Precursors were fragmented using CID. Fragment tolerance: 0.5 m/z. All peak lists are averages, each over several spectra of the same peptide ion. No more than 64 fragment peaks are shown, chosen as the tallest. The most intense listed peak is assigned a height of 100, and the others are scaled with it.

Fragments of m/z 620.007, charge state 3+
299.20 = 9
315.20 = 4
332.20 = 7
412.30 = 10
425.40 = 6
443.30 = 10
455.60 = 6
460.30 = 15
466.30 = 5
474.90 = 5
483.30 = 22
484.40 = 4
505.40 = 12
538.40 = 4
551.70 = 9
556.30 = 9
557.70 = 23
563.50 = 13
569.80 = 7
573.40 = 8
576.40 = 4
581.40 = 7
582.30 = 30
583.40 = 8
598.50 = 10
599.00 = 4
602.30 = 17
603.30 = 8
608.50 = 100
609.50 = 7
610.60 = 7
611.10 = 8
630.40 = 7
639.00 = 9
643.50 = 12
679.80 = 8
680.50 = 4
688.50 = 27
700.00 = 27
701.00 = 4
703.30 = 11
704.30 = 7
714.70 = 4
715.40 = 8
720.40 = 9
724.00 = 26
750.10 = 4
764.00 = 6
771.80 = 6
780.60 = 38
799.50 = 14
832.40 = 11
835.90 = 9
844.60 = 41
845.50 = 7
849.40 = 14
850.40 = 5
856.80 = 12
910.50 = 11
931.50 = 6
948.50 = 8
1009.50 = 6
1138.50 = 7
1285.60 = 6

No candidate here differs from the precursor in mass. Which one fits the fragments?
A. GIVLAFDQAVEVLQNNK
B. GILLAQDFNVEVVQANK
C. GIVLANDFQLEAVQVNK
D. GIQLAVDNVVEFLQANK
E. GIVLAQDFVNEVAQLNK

(D)

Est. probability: 99%
Fragment matches: 299.20 -> b3 | 315.20 -> y3-NH3 | 332.20 -> y3 | 412.30 -> b4 | 425.40 -> y7(2+) | 443.30 -> y4-NH3 | 460.30 -> y4 | 474.90 -> y8(2+) | 483.30 -> b5 | 484.40 -> b5+i | 505.40 -> b10(2+) | 556.30 -> y5-NH3 | 569.80 -> b11(2+) | 573.40 -> y5 | 581.40 -> y10(2+) | 582.30 -> b6 | 583.40 -> b6+i | 639.00 -> y11(2+) | 643.50 -> b12(2+) | 688.50 -> y12(2+) | 700.00 -> b13(2+) | 703.30 -> y6-NH3 | 704.30 -> y6-NH3+i | 720.40 -> y6 | 724.00 -> y13(2+) | 764.00 -> b14(2+) | 780.60 -> y14(2+) | 799.50 -> b15(2+) | 832.40 -> y7-NH3 | 844.60 -> y15(2+) | 849.40 -> y7 | 850.40 -> y7+i | 856.80 -> b16(2+) | 910.50 -> b9 | 931.50 -> y8-NH3 | 948.50 -> y8 | 1009.50 -> b10 | 1138.50 -> b11 | 1285.60 -> b12